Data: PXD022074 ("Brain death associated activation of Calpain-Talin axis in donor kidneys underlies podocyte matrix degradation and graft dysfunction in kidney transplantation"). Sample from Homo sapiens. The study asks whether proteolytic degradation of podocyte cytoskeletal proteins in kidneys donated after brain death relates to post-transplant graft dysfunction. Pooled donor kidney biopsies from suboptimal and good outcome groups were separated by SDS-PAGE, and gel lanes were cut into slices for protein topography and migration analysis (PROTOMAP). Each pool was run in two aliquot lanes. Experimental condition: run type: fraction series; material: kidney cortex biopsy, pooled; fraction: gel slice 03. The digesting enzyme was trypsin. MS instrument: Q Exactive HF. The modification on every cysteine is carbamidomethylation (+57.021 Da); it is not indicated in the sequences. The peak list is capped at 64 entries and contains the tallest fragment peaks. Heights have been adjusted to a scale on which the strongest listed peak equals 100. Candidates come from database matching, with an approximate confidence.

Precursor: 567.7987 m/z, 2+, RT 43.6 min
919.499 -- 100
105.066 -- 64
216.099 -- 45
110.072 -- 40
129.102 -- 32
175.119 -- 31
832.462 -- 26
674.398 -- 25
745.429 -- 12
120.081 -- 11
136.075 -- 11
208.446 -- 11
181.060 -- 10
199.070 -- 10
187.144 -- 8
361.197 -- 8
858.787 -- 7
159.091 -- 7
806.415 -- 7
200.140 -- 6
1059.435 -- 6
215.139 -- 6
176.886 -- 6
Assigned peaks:
175.12 y(1)
361.20 y(2)
674.40 y(5)
745.43 y(6)
832.46 y(7)
919.50 y(8)
216.10 b(2)
199.07 b(2)-NH3
159.09 immonium W
Interpretation: SQSSASLIWR
Confidence in the match: 99%
Theoretical neutral mass: 1133.5829 Da
Mass error: -0.1 ppm
Share of listed intensity explained: 54%
Bonds covered: 6 of 9
Protein's organism: Homo sapiens
Neutral mass: 1133.583 Da